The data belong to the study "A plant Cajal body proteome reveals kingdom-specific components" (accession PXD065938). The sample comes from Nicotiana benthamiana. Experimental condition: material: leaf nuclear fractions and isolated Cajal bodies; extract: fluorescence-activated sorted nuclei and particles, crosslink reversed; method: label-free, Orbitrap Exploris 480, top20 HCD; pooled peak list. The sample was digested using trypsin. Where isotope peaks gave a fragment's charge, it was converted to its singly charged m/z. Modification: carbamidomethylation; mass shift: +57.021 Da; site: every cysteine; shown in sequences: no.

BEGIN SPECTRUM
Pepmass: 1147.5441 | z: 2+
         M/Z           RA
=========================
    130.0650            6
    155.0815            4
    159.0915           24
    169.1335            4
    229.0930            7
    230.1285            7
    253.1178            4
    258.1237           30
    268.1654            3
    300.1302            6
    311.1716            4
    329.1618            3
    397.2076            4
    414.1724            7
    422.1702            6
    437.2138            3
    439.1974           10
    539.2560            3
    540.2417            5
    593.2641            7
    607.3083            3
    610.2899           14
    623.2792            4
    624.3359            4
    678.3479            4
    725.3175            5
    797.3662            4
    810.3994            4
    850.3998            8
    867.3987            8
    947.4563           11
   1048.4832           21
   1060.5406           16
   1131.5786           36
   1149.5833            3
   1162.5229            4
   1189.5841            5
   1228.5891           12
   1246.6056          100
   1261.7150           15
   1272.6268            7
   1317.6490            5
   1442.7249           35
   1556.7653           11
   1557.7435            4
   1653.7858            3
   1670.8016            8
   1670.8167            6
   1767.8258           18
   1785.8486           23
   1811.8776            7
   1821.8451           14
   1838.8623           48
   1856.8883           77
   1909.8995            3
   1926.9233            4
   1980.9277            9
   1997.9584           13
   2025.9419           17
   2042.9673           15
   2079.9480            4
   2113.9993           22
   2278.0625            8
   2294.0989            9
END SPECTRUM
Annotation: 253.1178 (y2), 439.1974 (y3), 1048.4832 (y9), 155.0815 (b2), 268.1654 (b3), 397.2076 (b4), 624.3359 (b6), 810.3994 (b8), 947.4563 (b9), 1060.5406 (b10), 1131.5786 (b11), 1246.6056 (b12), 1442.7249 (b14), 1556.7653 (b15), 1670.8167 (b16), 607.3083 (b6-NH3), 678.3479 (b7-NH3), 1228.5891 (b12-H2O), 1653.7858 (b16-NH3), 1767.8258 (b17-NH3), 1838.8623 (b18-NH3), 229.0930 (int NN), 230.1285 (int AW-CO), 258.1237 (int AW), 300.1302 (int NNA), 311.1716 (int PVN), 329.1618 (int AWA), 414.1724 (int NNNA), 437.2138 (int LADH), 539.2560 (int PVNNN), 610.2899 (int PVNNNA), 159.0915 (immonium W)
Potential peptides: {"GPLENLADHLADPVNNNAWAY": "99%"}
Mods: none
Formula: C102H148N28O33
Calculated mass: 2293.0764 Da
Error: -1.2 ppm
Explained intensity: 58%
Specificity: one end was not made by the enzyme
Stretches of unproven order: G1-P2, N5-L6, A7-D8, P13-V14, N17-A18, A20-Y21